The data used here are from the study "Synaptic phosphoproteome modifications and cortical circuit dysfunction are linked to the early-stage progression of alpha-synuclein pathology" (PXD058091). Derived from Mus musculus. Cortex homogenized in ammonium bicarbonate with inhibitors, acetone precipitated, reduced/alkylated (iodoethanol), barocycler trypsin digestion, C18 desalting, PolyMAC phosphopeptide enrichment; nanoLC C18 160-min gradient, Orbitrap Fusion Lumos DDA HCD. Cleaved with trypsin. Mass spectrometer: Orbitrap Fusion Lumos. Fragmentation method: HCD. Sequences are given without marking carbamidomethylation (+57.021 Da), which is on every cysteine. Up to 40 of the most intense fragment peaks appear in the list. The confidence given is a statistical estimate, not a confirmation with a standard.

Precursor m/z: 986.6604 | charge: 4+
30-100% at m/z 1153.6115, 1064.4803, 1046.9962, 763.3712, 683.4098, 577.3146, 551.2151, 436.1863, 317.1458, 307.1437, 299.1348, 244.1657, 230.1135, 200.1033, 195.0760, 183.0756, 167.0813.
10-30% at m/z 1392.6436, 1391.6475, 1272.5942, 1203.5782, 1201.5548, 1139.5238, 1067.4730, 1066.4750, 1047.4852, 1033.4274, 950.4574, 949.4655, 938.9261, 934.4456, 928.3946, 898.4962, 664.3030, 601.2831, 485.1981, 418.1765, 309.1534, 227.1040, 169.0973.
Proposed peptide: TQSIYDDKNHRES[Phospho]NSNQCVY[Phospho]AAHN[Deamidated]SVVIDECK as its M+1 isotope
Confidence: 0.90
Close rivals: nothing close
Elemental formula: C155H242N48O65P2S2
Intensity explained: 43%
Stretches of unproven order: T1-Q2, I4-S15, N16-A21, S25-V26, C31-K32
Interpreted peaks:
230.1135 b2
299.1348 b3-H2O
307.1437 y2
317.1458 b3
418.1765 y3-H2O
436.1863 y3
551.2151 y4
601.2831 y10^2
664.3030 y5
763.3712 y6
928.3946 b15^2
949.4655 y8
1047.4852 b9-H2O
1064.4803 y9
1201.5548 y10
1272.5942 y11